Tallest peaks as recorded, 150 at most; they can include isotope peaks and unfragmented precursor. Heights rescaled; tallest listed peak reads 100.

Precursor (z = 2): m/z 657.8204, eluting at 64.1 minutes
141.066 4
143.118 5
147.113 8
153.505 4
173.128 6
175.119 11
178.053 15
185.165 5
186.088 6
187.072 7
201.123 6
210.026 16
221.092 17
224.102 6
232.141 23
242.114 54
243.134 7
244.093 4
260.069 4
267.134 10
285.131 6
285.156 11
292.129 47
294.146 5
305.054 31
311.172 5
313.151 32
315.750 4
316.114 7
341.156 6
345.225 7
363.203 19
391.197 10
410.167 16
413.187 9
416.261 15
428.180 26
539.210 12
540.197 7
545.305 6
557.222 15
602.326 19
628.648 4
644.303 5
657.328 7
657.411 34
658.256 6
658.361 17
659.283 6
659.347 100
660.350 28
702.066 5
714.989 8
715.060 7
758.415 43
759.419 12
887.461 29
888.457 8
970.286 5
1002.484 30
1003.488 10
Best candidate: (fo)-VNADEVGGEALGR, 90%
PTMs: formylation on the N-terminus
Formula: C53H87N17O22
Theoretical neutral mass: 1313.6212 Da
Mass error: +3.9 ppm
Neutral mass: 1313.626 Da
Stretches of unproven order: V1-N2, V6-G7
Peak identities:
- 175.119: y1
- 186.088: int(NA)
- 187.072: int(AD)
- 224.102: b2-18
- 232.141: y2
- 242.114: b2
- 244.093: int(GGE)
- 285.156: a3
- 313.151: b3
- 316.114: int(ADE)
- 345.225: y3
- 410.167: b4-18
- 416.261: y4
- 428.180: b4
- 539.210: b5-18
- 540.197: b5-17
- 545.305: y5
- 557.222: b5
- 602.326: y6
- 758.415: y8
- 759.419: y8+i
- 887.461: y9
- 888.457: y9+i
- 1002.484: y10
- 1003.488: y10+i

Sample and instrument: Derived from Mus musculus. The digesting enzyme was trypsin. MS/MS on Q Exactive HF, fragmentation by HCD.